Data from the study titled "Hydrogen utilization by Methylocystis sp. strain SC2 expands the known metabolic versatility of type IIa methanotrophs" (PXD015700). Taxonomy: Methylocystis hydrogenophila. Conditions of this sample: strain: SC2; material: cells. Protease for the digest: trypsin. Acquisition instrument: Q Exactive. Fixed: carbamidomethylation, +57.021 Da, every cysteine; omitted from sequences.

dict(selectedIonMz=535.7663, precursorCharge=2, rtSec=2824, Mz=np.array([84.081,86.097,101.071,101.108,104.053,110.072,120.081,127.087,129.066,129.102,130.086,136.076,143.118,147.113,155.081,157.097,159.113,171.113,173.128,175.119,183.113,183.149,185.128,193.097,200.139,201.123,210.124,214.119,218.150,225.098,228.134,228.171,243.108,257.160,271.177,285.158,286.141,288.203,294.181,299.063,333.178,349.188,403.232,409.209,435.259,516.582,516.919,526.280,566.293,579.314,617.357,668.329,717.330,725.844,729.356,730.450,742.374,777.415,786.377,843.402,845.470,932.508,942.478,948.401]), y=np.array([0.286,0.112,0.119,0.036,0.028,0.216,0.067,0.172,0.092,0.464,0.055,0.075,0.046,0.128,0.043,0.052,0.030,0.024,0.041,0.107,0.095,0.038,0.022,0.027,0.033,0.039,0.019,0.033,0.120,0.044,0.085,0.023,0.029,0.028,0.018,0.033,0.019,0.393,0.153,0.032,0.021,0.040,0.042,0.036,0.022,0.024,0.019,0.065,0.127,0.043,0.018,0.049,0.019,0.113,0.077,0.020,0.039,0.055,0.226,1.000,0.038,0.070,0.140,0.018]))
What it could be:
1. GAVGGYYDLR | high
Theoretical neutral mass: 1069.5193 Da; Mass error: -1.1 ppm; Share of listed intensity explained: 55%; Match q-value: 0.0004; Protein match: Protein-export membrane protein SecF (secF, A0ABX6ED32); Position in protein: 114-123; Precursor neutral mass: 1069.518 Da; Residues whose order the peaks leave open: G1-A2
Peak identities: 86.097 [immonium L/I] | 101.071 [a2] | 129.066 [b2] | 129.102 [internal VG-28] | 136.076 [immonium Y] | 143.118 [internal AV-28] | 157.097 [internal VG] | 171.113 [internal AV] | 175.119 [y1] | 200.139 [a3] | 210.124 [b3-18] | 214.119 [internal VGG] | 228.134 [b3] | 257.160 [a4] | 271.177 [y2-17] | 285.158 [b4] | 288.203 [y2] | 403.232 [y3] | 566.293 [y4] | 729.356 [y5] | 786.377 [y6] | 843.402 [y7]
Likely co-fragmented peptide: KVTYGIDFK (2+), giving 147.113 [y1] | 228.171 [b2] | 294.181 [y2] | 409.209 [y3] | 579.314 [y5] | 742.374 [y6] | 777.415 [b7]